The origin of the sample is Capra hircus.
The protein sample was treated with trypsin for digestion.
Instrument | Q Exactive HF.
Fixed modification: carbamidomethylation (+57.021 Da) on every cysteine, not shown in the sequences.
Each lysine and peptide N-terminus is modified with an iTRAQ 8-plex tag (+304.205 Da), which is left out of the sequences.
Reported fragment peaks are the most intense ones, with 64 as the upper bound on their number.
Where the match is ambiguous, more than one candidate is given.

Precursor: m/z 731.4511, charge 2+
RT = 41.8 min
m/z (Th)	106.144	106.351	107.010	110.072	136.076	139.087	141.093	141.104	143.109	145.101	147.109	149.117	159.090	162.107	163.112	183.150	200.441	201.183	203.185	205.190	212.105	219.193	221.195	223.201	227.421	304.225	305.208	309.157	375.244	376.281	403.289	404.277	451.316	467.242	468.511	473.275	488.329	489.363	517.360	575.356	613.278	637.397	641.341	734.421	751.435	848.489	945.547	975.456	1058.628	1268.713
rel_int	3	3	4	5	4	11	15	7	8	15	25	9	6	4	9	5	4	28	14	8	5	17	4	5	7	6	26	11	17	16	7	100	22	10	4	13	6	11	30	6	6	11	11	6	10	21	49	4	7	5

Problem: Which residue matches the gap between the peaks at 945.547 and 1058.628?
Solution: A residue mass of 113.084, that of leucine or isoleucine (L/I), matches the observed gap of 113.081.

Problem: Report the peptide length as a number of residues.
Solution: 7 residues in total.

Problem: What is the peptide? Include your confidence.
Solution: VLPPNWK
Posterior probability: 0.99

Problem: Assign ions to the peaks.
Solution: W immonium 159.090 | a1 376.281 | b1 404.277 | y1 451.316 | y5^2 473.275 | a2 489.363 | b2 517.360 | y2 637.397 | y3-17 734.421 | y3 751.435 | y4 848.489 | y5 945.547 | y6 1058.628

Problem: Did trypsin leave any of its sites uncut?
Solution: Missed cleavages: none.

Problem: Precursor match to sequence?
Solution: Compared with the calculated m/z (731.4555), the error amounts to -6.0 ppm.

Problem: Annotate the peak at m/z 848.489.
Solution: The identity of the m/z 848.489 peak is y4: the last 4 residues (PNWK), charge 1+.